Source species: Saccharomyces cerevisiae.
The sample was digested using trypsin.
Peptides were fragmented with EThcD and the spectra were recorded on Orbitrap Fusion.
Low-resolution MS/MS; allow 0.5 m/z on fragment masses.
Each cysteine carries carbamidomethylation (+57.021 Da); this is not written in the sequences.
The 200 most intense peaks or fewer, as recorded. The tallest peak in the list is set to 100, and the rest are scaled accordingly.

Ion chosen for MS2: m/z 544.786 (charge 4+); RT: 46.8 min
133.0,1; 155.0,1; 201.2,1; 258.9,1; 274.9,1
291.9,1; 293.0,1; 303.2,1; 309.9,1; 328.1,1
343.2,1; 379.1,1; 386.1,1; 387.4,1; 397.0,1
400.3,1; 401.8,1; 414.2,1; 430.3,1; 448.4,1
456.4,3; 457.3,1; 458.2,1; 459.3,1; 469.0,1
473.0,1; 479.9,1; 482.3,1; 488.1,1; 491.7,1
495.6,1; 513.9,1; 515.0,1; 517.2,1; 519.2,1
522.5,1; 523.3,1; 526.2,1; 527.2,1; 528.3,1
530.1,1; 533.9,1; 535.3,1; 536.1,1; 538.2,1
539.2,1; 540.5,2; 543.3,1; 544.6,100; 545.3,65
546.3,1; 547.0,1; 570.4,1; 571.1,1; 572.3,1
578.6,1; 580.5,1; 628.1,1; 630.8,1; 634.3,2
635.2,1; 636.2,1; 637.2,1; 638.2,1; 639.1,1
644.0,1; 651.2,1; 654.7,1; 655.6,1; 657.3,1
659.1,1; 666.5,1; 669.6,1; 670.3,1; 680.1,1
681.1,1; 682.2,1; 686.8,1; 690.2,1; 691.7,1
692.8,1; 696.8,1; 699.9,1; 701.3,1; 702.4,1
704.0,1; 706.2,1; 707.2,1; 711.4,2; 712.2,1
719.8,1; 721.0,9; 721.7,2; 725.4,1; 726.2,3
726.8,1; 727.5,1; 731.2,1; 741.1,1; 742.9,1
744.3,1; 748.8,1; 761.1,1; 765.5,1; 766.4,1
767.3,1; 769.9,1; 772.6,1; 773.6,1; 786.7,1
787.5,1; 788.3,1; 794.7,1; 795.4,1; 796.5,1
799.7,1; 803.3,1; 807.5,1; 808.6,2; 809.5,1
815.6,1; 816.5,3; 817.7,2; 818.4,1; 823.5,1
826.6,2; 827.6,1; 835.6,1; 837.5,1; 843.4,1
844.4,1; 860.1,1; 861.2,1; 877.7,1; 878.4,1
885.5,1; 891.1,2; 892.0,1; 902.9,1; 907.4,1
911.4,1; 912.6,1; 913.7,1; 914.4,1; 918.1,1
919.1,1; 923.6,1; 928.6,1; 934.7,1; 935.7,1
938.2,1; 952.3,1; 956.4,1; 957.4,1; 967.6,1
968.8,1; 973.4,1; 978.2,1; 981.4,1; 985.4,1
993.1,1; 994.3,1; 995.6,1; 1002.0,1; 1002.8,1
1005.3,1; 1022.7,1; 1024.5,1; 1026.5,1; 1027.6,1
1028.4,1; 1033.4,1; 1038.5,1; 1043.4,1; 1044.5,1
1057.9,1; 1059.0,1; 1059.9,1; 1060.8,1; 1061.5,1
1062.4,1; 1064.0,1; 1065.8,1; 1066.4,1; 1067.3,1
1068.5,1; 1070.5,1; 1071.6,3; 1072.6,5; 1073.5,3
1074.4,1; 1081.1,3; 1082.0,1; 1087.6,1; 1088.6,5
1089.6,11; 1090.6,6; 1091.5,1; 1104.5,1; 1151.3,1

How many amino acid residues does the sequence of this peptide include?
A total of 18 residues.

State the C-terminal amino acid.
Lysine, K.

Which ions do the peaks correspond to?
y(10)^2 at 578.6, z(3) at 343.2, z(4) at 458.2, z(8) at 911.4, z(9) at 1026.5, z(14)^2 at 826.6, z(15)^2 at 891.1, z(16)^2 at 934.7, c(4) at 526.2, c(6) at 795.4, c(8) at 1038.5, c(15)^2 at 918.1, precursor-H2O^4 at 540.5

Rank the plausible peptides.
EYSELRDQIDRPSLDVLK
Estimated confidence: almost certain

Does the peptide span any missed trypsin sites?
missed=1; after R6.

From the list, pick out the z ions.
z3, z4, z8, z9, z14, z15 and z16.